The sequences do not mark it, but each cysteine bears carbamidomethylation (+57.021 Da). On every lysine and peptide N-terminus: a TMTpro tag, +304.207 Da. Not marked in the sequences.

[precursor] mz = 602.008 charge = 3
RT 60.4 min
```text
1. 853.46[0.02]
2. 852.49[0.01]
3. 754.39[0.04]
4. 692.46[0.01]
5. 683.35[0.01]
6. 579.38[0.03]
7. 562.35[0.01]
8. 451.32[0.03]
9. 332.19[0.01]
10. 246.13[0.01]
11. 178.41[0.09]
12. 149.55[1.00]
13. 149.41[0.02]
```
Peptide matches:
#1 FACAVVCIQK (probable)
Modified residues: only the fixed ones
Formula: C68[13C]14H136N16[15N]4O20S2
Calculated mass: 1803.0032 Da
Matched intensity: 13%
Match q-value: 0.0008
Protein: ATP-binding cassette sub-family E member 1 (ABCE1, P61221)
Protein positions: 225-234
Taxon: Homo sapiens
Precursor neutral mass: 1803.002 Da
Identified fragments: 754.39 (b4); 579.38 (y2); 451.32 (y1); 853.46 (b5); 683.35 (b3); 852.49 (y4); 692.46 (y3); 562.35 (y2-NH3)

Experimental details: Sample species: Homo sapiens. Sample conditions: strain: HCT116; material: cell lysate; extract: soluble fraction after 48-58 °C heat gradient; multiplexed treatments: water control, O-acetyl-ADP-ribose, ADP-ribose, nicotinamide, NAD, AMP (1 mM each). The digest was prepared with trypsin. These are HCD spectra acquired on Orbitrap Fusion Lumos.